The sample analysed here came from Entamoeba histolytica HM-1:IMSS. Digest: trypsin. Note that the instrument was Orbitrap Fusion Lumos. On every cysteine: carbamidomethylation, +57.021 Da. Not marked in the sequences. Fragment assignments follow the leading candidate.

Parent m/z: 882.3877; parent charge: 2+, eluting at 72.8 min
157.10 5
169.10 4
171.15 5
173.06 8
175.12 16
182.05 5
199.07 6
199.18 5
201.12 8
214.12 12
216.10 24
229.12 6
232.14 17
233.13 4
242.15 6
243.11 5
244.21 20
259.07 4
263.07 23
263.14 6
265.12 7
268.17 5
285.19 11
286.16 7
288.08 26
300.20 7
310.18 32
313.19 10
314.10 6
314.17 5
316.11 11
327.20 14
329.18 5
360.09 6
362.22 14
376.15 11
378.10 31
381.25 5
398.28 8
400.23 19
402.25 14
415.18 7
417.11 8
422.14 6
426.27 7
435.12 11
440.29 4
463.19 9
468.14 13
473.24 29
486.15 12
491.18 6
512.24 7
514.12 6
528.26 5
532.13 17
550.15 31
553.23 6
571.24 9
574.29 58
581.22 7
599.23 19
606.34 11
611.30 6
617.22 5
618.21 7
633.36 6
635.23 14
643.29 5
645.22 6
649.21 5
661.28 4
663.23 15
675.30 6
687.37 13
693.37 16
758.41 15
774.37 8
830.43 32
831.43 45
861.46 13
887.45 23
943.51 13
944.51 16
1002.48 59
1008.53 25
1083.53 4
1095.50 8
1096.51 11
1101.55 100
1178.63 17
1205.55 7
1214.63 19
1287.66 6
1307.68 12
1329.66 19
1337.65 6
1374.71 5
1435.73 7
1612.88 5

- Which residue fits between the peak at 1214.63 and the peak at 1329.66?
  The difference is 115.03, which corresponds to aspartate (D), residue mass 115.03.

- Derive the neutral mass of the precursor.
  1762.761 Da = 2 × (m/z − 1.00728).

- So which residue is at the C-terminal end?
  Lysine, symbol K.

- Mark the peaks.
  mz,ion
310.18,y_2 +YK
473.24,y_3 +Y
574.29,y_4 +T
687.37,y_5 +I
758.41,y_6 +A
887.45,y_7 +E
1002.48,y_8 +D
1101.55,y_9 +V
1214.63,y_10 +I
1329.66,y_11 +D
173.06,b_2 +GD
288.08,b_3 +D
435.12,b_4 +M(ox)
550.15,b_5 +D
663.23,b_6 +I
1083.53,y_9-H2O
417.11,b_4-H2O
486.15,b_5-CH4SO
532.13,b_5-H2O
599.23,b_6-CH4SO
645.22,b_6-H2O
635.23,a_6
314.17,internal EAI
316.11,internal DEA
376.15,internal M(ox)DI
378.10,internal DDM(ox)
415.18,internal VDEA
491.18,internal DM(ox)DI

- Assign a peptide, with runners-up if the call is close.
  GDDM(ox)DIVDEAITYYK, confident, 99%
Likely co-fragmented peptide: TNIQEGIFGSAFVPQR, charge 2, m/z 882.46; its peaks: y_1 175.12, b_2 216.10, b_3 329.18, y_3 400.23, y_8 861.46, y_9 1008.53, y_11 1178.63, y_12 1307.68, y_13 1435.73